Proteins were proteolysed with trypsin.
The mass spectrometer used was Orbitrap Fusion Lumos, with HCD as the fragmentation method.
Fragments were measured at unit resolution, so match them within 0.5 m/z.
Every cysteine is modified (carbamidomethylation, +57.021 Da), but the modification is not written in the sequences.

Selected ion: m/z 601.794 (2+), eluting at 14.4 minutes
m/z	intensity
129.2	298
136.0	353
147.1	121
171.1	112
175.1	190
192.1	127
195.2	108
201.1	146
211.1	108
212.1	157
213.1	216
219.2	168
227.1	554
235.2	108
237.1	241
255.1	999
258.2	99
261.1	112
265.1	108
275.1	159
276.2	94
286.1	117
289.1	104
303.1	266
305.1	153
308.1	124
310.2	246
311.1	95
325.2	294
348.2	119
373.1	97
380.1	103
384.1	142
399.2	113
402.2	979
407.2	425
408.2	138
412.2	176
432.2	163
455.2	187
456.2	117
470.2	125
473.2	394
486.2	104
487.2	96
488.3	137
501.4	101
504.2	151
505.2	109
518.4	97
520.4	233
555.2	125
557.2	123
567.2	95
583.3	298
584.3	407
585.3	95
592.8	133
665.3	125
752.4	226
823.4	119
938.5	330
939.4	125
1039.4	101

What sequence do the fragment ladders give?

Charge 2+ and m/z 601.794 put the neutral mass of the precursor at 1201.573 Da.

y series, reading in from the C-terminus, initial value water plus a proton (19.018):
y1 147.1: +128.1 = K/Q
y2 303.1: +156.0 = R
y4 518.4: +215.3 = possibly K/Q + S, or N + T (order not shown)
y5 665.3: +146.9 = F
y6 752.4: +87.1 = S
y7 823.4: +71.0 = A
y8 938.5: +115.1 = D
What is left from the last y ion to MH+: 264.1 = possibly T + Y (order not shown)

The b series is read from the N-terminus and starts from a proton (1.007):
b2 265.1: +264.1 = possibly T + Y (order not shown)
b3 380.1: +115.0 = D

Putting the steps together: <gap 264.1>DASF<gap 215.3>R(K/Q). This is not a full sequence.

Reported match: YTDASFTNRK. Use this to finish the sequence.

The gap of 264.1 is YT, calculated 264.111.
The gap of 215.3 is TN, calculated 215.091.
Total: 1201.573 Da calculated, 1201.573 Da from the precursor.

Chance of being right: 0.99
Identified fragments: 938.5 (y8); 303.1 (y2); 237.1 (a2); 752.4 (y6); 412.2 (y7 2+); 592.8 (precursor-H2O 2+); 939.4 (y8 iso1); 665.3 (y5); 147.1 (y1); 823.4 (y7); 399.2 (y3-H2O); 265.1 (b2); 380.1 (b3); 1039.4 (y9 or b9-NH3); 518.4 (y4)